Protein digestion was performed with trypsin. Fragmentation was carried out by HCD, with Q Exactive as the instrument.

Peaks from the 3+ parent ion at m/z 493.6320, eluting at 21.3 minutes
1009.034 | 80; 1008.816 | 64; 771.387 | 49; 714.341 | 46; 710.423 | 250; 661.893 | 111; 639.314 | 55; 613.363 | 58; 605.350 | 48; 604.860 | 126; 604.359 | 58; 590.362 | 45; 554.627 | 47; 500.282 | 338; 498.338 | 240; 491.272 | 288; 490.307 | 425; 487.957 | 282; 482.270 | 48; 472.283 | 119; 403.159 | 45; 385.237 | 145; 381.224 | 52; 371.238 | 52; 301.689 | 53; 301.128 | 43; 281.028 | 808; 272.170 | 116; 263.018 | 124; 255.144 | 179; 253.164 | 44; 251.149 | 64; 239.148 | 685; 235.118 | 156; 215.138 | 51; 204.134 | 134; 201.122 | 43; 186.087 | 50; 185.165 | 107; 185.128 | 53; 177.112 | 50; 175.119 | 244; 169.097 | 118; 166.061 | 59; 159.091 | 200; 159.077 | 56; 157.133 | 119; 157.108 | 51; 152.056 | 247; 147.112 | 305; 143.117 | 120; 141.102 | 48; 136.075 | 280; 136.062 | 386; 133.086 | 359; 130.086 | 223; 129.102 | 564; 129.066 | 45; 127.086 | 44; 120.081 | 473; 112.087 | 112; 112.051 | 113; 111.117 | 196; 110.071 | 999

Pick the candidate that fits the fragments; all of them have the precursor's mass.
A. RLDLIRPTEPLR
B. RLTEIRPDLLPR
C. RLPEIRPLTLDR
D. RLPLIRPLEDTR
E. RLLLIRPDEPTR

B

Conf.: 99%
Fragment assignments: 112.087 = immonium R-17 | 127.086 = b(2)-17^2 | 157.108 = y(1)-18 | 175.119 = y(1) | 253.164 = b(2)-17 | 255.144 = y(2)-17 | 272.170 = y(2) | 371.238 = b(3) | 385.237 = b(6)^2 | 472.283 = a(4) | 482.270 = b(4)-18 | 487.957 = precursor-17^3 | 490.307 = y(8)^2 | 491.272 = b(8)^2 | 498.338 = y(4) | 500.282 = b(4) | 604.359 = b(10)^2 | 605.350 = y(10)^2 | 613.363 = b(5) | 661.893 = y(11)^2 | 710.423 = y(6)